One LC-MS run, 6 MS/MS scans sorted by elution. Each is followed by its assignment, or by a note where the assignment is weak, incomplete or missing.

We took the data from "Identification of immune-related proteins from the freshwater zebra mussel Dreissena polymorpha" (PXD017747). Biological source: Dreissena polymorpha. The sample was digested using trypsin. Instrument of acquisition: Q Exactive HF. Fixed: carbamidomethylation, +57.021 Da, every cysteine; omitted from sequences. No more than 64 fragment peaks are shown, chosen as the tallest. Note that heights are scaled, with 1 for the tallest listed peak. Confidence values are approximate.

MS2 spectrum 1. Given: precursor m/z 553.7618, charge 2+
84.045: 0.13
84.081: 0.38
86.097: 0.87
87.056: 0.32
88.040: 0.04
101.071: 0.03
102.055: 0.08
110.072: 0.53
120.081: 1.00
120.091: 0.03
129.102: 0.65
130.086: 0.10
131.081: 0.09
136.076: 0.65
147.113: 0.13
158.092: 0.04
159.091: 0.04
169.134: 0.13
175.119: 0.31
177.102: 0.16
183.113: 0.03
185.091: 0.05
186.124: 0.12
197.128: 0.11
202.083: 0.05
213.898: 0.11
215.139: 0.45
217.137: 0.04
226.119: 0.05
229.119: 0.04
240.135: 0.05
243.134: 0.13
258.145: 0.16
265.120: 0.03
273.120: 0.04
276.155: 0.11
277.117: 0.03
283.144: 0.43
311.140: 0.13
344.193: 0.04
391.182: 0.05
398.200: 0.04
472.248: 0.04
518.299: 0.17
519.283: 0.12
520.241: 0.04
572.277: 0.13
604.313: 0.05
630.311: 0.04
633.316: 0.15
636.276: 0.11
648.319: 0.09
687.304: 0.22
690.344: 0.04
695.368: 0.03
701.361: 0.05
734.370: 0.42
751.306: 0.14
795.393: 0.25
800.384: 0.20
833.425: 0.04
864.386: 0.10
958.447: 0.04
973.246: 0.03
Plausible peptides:
1. FYFEKDEK via the M+1 peak - probable, 90%
Matched intensity: 44%
Bond coverage: 7 of 7
Order not fixed by the main ion series: none
Fragment ions:
84.045: 0.13 <imm. E-18>
84.081: 0.38 <imm. K-17>
86.097: 0.87 <n/a>
87.056: 0.32 <n/a>
88.040: 0.04 <imm. D>
101.071: 0.03 <n/a>
102.055: 0.08 <imm. E>
110.072: 0.53 <n/a>
120.081: 1.00 <imm. F>
120.091: 0.03 <n/a>
129.102: 0.65 <y1-18>
130.086: 0.10 <y1-17>
131.081: 0.09 <n/a>
136.076: 0.65 <imm. Y>
147.113: 0.13 <y1>
158.092: 0.04 <n/a>
159.091: 0.04 <n/a>
169.134: 0.13 <n/a>
175.119: 0.31 <n/a>
177.102: 0.16 <n/a>
183.113: 0.03 <n/a>
185.091: 0.05 <n/a>
186.124: 0.12 <n/a>
197.128: 0.11 <n/a>
202.083: 0.05 <n/a>
213.898: 0.11 <n/a>
215.139: 0.45 <n/a>
217.137: 0.04 <n/a>
226.119: 0.05 <n/a>
229.119: 0.04 <n/a>
240.135: 0.05 <n/a>
243.134: 0.13 <n/a>
258.145: 0.16 <y2-18>
265.120: 0.03 <n/a>
273.120: 0.04 <n/a>
276.155: 0.11 <y2>
277.117: 0.03 <n/a>
283.144: 0.43 <a2>
311.140: 0.13 <b2>
344.193: 0.04 <n/a>
391.182: 0.05 <y3>
398.200: 0.04 <y6^2+>
472.248: 0.04 <n/a>
518.299: 0.17 <n/a>
519.283: 0.12 <y4>
520.241: 0.04 <internal FEKD>
572.277: 0.13 <n/a>
604.313: 0.05 <n/a>
630.311: 0.04 <y5-18>
633.316: 0.15 <n/a>
636.276: 0.11 <n/a>
648.319: 0.09 <y5>
687.304: 0.22 <n/a>
690.344: 0.04 <n/a>
695.368: 0.03 <n/a>
701.361: 0.05 <n/a>
734.370: 0.42 <n/a>
751.306: 0.14 <n/a>
795.393: 0.25 <y6>
800.384: 0.20 <n/a>
833.425: 0.04 <n/a>
864.386: 0.10 <n/a>
958.447: 0.04 <y7>
973.246: 0.03 <n/a>

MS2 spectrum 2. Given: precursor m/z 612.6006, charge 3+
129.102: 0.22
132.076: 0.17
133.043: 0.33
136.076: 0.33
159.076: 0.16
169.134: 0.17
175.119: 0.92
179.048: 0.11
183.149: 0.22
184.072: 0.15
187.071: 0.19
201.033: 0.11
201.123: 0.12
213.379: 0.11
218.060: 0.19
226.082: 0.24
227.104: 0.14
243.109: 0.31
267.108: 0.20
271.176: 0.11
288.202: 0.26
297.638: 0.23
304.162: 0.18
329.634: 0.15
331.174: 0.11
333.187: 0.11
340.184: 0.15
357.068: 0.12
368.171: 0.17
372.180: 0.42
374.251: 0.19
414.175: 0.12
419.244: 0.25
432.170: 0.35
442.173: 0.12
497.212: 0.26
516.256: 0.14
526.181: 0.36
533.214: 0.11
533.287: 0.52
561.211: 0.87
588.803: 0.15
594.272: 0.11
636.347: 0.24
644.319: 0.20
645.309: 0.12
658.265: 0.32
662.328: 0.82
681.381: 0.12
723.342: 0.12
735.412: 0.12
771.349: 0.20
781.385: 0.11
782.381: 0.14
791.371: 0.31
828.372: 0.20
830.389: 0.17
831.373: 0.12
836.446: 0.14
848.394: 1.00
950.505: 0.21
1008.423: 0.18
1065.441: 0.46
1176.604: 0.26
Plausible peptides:
1. M[+15.9949]FHEPIGCGEQ[+0.9840]NMLR - likely, 80%
2. M[+15.9949]FHEPIGCGEQ[+0.9840]NMIR - unlikely, 15%
Fragment ions (first sequence):
129.102: 0.22 <n/a>
132.076: 0.17 <n/a>
133.043: 0.33 <imm. C(cam)>
136.076: 0.33 <n/a>
159.076: 0.16 <internal GE-28>
169.134: 0.17 <n/a>
175.119: 0.92 <y1>
179.048: 0.11 <n/a>
183.149: 0.22 <n/a>
184.072: 0.15 <n/a>
187.071: 0.19 <internal GE>
201.033: 0.11 <n/a>
201.123: 0.12 <n/a>
213.379: 0.11 <n/a>
218.060: 0.19 <internal GC>
226.082: 0.24 <n/a>
227.104: 0.14 <internal EP>
243.109: 0.31 <n/a>
267.108: 0.20 <internal HE>
271.176: 0.11 <y2-17>
288.202: 0.26 <y2>
297.638: 0.23 <n/a>
304.162: 0.18 <n/a>
329.634: 0.15 <b5^2+>
331.174: 0.11 <n/a>
333.187: 0.11 <n/a>
340.184: 0.15 <internal EPI>
357.068: 0.12 <n/a>
368.171: 0.17 <b3-64>
372.180: 0.42 <n/a>
374.251: 0.19 <n/a>
414.175: 0.12 <internal FHE>
419.244: 0.25 <y3>
432.170: 0.35 <b3>
442.173: 0.12 <n/a>
497.212: 0.26 <b4-64>
516.256: 0.14 <y4-17>
526.181: 0.36 <n/a>
533.214: 0.11 <a4>
533.287: 0.52 <y4>
561.211: 0.87 <b4>
588.803: 0.15 <n/a>
594.272: 0.11 <n/a>
636.347: 0.24 <n/a>
644.319: 0.20 <n/a>
645.309: 0.12 <y5-17>
658.265: 0.32 <b5>
662.328: 0.82 <y5>
681.381: 0.12 <n/a>
723.342: 0.12 <n/a>
735.412: 0.12 <n/a>
771.349: 0.20 <b6>
781.385: 0.11 <n/a>
782.381: 0.14 <n/a>
791.371: 0.31 <y6>
828.372: 0.20 <b7>
830.389: 0.17 <y7-18>
831.373: 0.12 <y7-17>
836.446: 0.14 <n/a>
848.394: 1.00 <y7>
950.505: 0.21 <n/a>
1008.423: 0.18 <y8>
1065.441: 0.46 <y9>
1176.604: 0.26 <n/a>

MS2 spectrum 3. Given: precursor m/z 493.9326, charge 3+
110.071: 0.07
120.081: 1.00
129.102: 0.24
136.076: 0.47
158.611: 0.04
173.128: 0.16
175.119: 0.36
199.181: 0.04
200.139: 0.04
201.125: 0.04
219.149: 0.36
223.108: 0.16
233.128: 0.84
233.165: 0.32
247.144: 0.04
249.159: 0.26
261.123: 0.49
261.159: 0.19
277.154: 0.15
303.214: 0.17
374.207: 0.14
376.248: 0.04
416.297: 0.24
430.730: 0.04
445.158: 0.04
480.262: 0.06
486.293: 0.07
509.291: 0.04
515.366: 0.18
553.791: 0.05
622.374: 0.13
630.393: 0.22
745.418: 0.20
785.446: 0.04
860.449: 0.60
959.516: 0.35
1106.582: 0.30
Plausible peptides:
1. PYIFVDDDVIKR - confident, 99%
Error: -0.6 ppm
Matched intensity: 87%
Bond coverage: 10 of 11
Order not fixed by the main ion series: P1-Y2
Fragment ions:
110.071: 0.07 <n/a>
120.081: 1.00 <imm. F>
129.102: 0.24 <n/a>
136.076: 0.47 <imm. Y>
158.611: 0.04 <n/a>
173.128: 0.16 <n/a>
175.119: 0.36 <y1>
199.181: 0.04 <n/a>
200.139: 0.04 <y3-17^2+>
201.125: 0.04 <n/a>
219.149: 0.36 <internal FV-28>
223.108: 0.16 <n/a>
233.128: 0.84 <a2>
233.165: 0.32 <internal IF-28>
247.144: 0.04 <internal FV>
249.159: 0.26 <internal YI-28>
261.123: 0.49 <b2>
261.159: 0.19 <internal IF>
277.154: 0.15 <internal YI>
303.214: 0.17 <y2>
374.207: 0.14 <b3>
376.248: 0.04 <n/a>
416.297: 0.24 <y3>
430.730: 0.04 <y7^2+>
445.158: 0.04 <internal VDDD>
480.262: 0.06 <y8^2+>
486.293: 0.07 <n/a>
509.291: 0.04 <n/a>
515.366: 0.18 <y4>
553.791: 0.05 <y9^2+>
622.374: 0.13 <n/a>
630.393: 0.22 <y5>
745.418: 0.20 <y6>
785.446: 0.04 <n/a>
860.449: 0.60 <y7>
959.516: 0.35 <y8>
1106.582: 0.30 <y9>

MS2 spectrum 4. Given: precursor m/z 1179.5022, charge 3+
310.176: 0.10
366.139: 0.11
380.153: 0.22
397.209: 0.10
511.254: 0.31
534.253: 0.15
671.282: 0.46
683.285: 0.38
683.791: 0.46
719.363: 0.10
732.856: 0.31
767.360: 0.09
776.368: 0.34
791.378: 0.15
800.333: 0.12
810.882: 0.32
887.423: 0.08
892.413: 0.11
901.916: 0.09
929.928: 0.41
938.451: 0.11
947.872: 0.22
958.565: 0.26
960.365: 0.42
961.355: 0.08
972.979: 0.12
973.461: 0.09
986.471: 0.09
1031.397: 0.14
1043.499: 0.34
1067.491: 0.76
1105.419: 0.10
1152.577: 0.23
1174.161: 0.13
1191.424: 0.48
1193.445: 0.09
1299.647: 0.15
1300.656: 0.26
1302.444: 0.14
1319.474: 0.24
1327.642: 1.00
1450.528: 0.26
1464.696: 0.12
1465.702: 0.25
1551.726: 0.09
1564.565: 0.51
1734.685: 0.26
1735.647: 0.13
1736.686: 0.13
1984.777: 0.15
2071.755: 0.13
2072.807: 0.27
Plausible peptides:
1. RYAGNTQFEIFHSSYGINMQCACECGGSYK via the M+1 peak - confident, 98%
Matched intensity: 72%
Bond coverage: 19 of 29
Order not fixed by the main ion series: R1-Q7, I10-F11, S14-Y15, Y29-K30
Fragment ions:
310.176: 0.10 <y2>
366.139: 0.11 <n/a>
380.153: 0.22 <n/a>
397.209: 0.10 <y3>
511.254: 0.31 <y5>
534.253: 0.15 <b9^2+>
671.282: 0.46 <y6>
683.285: 0.38 <n/a>
683.791: 0.46 <n/a>
719.363: 0.10 <n/a>
732.856: 0.31 <b12^2+>
767.360: 0.09 <b13-18^2+>
776.368: 0.34 <b13^2+>
791.378: 0.15 <b7>
800.333: 0.12 <y7>
810.882: 0.32 <b14-18^2+>
887.423: 0.08 <n/a>
892.413: 0.11 <b15-18^2+>
901.916: 0.09 <n/a>
929.928: 0.41 <b16^2+>
938.451: 0.11 <b8>
947.872: 0.22 <n/a>
958.565: 0.26 <n/a>
960.365: 0.42 <y8>
961.355: 0.08 <n/a>
972.979: 0.12 <n/a>
973.461: 0.09 <n/a>
986.471: 0.09 <b17^2+>
1031.397: 0.14 <y9>
1043.499: 0.34 <b18^2+>
1067.491: 0.76 <b9>
1105.419: 0.10 <n/a>
1152.577: 0.23 <n/a>
1174.161: 0.13 <n/a>
1191.424: 0.48 <y10>
1193.445: 0.09 <n/a>
1299.647: 0.15 <a11>
1300.656: 0.26 <a11 13C>
1302.444: 0.14 <y11-17>
1319.474: 0.24 <y11>
1327.642: 1.00 <b11>
1450.528: 0.26 <y12>
1464.696: 0.12 <b12>
1465.702: 0.25 <b12 13C>
1551.726: 0.09 <b13>
1564.565: 0.51 <y13>
1734.685: 0.26 <y15>
1735.647: 0.13 <n/a>
1736.686: 0.13 <n/a>
1984.777: 0.15 <y17>
2071.755: 0.13 <n/a>
2072.807: 0.27 <n/a>

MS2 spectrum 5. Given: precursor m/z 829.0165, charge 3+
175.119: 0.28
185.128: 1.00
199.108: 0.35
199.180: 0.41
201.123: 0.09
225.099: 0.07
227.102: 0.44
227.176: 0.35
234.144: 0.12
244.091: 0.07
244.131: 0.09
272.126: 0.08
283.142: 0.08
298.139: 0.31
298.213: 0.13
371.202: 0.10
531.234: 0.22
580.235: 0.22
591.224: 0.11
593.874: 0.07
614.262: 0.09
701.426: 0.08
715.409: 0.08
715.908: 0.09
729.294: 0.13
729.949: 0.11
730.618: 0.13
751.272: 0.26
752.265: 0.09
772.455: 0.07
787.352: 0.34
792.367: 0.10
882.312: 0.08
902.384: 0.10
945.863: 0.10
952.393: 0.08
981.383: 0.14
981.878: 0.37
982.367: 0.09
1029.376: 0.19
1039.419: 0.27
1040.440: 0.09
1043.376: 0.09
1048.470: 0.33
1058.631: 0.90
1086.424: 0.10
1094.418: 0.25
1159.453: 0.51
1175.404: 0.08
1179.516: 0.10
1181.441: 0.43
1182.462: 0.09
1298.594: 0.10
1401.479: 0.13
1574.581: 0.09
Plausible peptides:
1. ALLPEACGVDMFPCDGAQCHSK plus a sodium ion in place of a proton (+21.982 Da), site not determined - probable, 90%
Fragment ions:
175.119: 0.28 <n/a>
185.128: 1.00 <b2>
199.108: 0.35 <n/a>
199.180: 0.41 <n/a>
201.123: 0.09 <n/a>
225.099: 0.07 <n/a>
227.102: 0.44 <n/a>
227.176: 0.35 <n/a>
234.144: 0.12 <y2>
244.091: 0.07 <internal DGA>
244.131: 0.09 <n/a>
272.126: 0.08 <n/a>
283.142: 0.08 <n/a>
298.139: 0.31 <internal PEA>
298.213: 0.13 <b3>
371.202: 0.10 <y3>
531.234: 0.22 <y4>
580.235: 0.22 <y10^2+>
591.224: 0.11 <n/a>
593.874: 0.07 <n/a>
614.262: 0.09 <internal PEACGV>
701.426: 0.08 <n/a>
715.409: 0.08 <n/a>
715.908: 0.09 <n/a>
729.294: 0.13 <n/a>
729.949: 0.11 <y19^3+>
730.618: 0.13 <n/a>
751.272: 0.26 <n/a>
752.265: 0.09 <n/a>
772.455: 0.07 <n/a>
787.352: 0.34 <y7>
792.367: 0.10 <n/a>
882.312: 0.08 <n/a>
902.384: 0.10 <y8>
945.863: 0.10 <y16^2+>
952.393: 0.08 <n/a>
981.383: 0.14 <y17^2+>
981.878: 0.37 <n/a>
982.367: 0.09 <n/a>
1029.376: 0.19 <n/a>
1039.419: 0.27 <n/a>
1040.440: 0.09 <n/a>
1043.376: 0.09 <n/a>
1048.470: 0.33 <b10>
1058.631: 0.90 <n/a>
1086.424: 0.10 <n/a>
1094.418: 0.25 <y19^2+>
1159.453: 0.51 <y10>
1175.404: 0.08 <n/a>
1179.516: 0.10 <b11>
1181.441: 0.43 <n/a>
1182.462: 0.09 <n/a>
1298.594: 0.10 <n/a>
1401.479: 0.13 <n/a>
1574.581: 0.09 <y13>

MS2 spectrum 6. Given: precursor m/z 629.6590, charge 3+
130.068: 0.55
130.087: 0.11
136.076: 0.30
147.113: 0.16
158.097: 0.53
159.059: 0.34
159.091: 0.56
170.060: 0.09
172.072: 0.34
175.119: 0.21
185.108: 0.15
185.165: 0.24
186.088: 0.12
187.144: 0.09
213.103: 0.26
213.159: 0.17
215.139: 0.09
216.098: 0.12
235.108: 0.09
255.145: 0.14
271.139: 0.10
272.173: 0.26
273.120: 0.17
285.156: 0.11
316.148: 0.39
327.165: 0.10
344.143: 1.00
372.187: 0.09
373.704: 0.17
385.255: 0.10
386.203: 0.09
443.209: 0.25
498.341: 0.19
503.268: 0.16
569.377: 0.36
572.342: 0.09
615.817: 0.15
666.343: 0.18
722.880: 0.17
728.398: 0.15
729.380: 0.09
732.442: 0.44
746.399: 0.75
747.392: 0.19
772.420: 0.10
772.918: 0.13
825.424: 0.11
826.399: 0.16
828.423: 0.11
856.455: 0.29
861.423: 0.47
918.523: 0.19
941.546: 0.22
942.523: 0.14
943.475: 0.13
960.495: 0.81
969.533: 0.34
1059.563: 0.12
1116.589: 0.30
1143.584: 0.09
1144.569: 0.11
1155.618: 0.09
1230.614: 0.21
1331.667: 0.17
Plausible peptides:
1. [+26.0157]-MWVLTNGVVDSRPCVK - likely, 80%
Fragment ions:
130.068: 0.55 <a1>
130.087: 0.11 <y1-17>
136.076: 0.30 <n/a>
147.113: 0.16 <y1>
158.097: 0.53 <n/a>
159.059: 0.34 <n/a>
159.091: 0.56 <imm. W>
170.060: 0.09 <n/a>
172.072: 0.34 <internal NG>
175.119: 0.21 <n/a>
185.108: 0.15 <n/a>
185.165: 0.24 <internal VL-28>
186.088: 0.12 <n/a>
187.144: 0.09 <internal LT-28>
213.103: 0.26 <n/a>
213.159: 0.17 <internal VL>
215.139: 0.09 <internal LT>
216.098: 0.12 <internal TN>
235.108: 0.09 <n/a>
255.145: 0.14 <n/a>
271.139: 0.10 <internal NGV>
272.173: 0.26 <n/a>
273.120: 0.17 <internal TNG>
285.156: 0.11 <n/a>
316.148: 0.39 <a2>
327.165: 0.10 <n/a>
344.143: 1.00 <b2>
372.187: 0.09 <internal TNGV>
373.704: 0.17 <y6^2+>
385.255: 0.10 <n/a>
386.203: 0.09 <internal LTNG>
443.209: 0.25 <b3>
498.341: 0.19 <n/a>
503.268: 0.16 <y4>
569.377: 0.36 <n/a>
572.342: 0.09 <n/a>
615.817: 0.15 <y11^2+>
666.343: 0.18 <y12^2+>
722.880: 0.17 <y13^2+>
728.398: 0.15 <y6-18>
729.380: 0.09 <y6-17>
732.442: 0.44 <n/a>
746.399: 0.75 <y6>
747.392: 0.19 <n/a>
772.420: 0.10 <y14^2+>
772.918: 0.13 <y14^2+ 13C>
825.424: 0.11 <n/a>
826.399: 0.16 <n/a>
828.423: 0.11 <n/a>
856.455: 0.29 <y15-18^2+>
861.423: 0.47 <y7>
918.523: 0.19 <n/a>
941.546: 0.22 <n/a>
942.523: 0.14 <n/a>
943.475: 0.13 <y8-17>
960.495: 0.81 <y8>
969.533: 0.34 <n/a>
1059.563: 0.12 <y9>
1116.589: 0.30 <y10>
1143.584: 0.09 <n/a>
1144.569: 0.11 <n/a>
1155.618: 0.09 <n/a>
1230.614: 0.21 <y11>
1331.667: 0.17 <y12>